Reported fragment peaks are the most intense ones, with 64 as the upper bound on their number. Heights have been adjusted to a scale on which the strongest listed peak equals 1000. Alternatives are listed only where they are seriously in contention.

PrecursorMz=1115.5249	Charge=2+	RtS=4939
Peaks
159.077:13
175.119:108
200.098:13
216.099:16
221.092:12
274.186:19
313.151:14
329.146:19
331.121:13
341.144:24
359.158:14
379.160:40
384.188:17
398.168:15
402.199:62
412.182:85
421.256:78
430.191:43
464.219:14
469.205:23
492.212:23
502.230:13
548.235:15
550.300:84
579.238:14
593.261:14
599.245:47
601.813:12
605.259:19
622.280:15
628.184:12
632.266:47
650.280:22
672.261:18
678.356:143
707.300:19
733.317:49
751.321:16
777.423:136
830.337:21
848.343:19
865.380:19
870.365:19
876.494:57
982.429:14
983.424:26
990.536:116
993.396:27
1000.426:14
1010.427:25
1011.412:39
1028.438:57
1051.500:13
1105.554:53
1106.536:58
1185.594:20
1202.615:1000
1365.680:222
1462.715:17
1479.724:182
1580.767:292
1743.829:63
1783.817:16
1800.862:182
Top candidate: ASN[Deamidated]GVGYTNYPDNVVQEFVR, 95%
Mods: deamidation on N3
Share of listed intensity explained: 89%
Cleavages seen: 17 of 19
From protein: Pyruvate carboxylase (Pden_4144, A1B9L4)
Organism: Paracoccus denitrificans
Precursor neutral mass: 2229.035 Da
Residues the ladder does not order: A1-S2, N3-G4
Interpreted peaks: b2 = 159.077 | y1 = 175.119 | internal TN = 216.099 | internal GY = 221.092 | y2 = 274.186 | internal DNV = 329.146 | b4 = 331.121 | internal SN[Deamidated]GV = 359.158 | internal YTN = 379.160 | a5 = 402.199 | b5-H2O = 412.182 | y3 = 421.256 | b5 = 430.191 | b6-H2O = 469.205 | y4 = 550.300 | y10^2+ = 601.813 | a7 = 622.280 | b7-H2O = 632.266 | b7 = 650.280 | y5 = 678.356 | b8-H2O = 733.317 | b8 = 751.321 | y6 = 777.423 | b9-NH3 = 848.343 | b9 = 865.380 | y7 = 876.494 | y8 = 990.536 | b10-H2O = 1010.427 | b10-NH3 = 1011.412 | b10 = 1028.438 | y9 = 1105.554 | precursor-H2O^2+ = 1106.536 | y10-NH3 = 1185.594 | y10 = 1202.615 | y11 = 1365.680 | y12-NH3 = 1462.715 | y12 = 1479.724 | y13 = 1580.767 | y14 = 1743.829 | y15-NH3 = 1783.817 | y15 = 1800.862

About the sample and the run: Sample origin: Paracoccus denitrificans SD1. Sample details: material: cells. Enzymatic digestion was performed using trypsin. The instrument in this experiment was Orbitrap Exploris 480; ions were fragmented by HCD.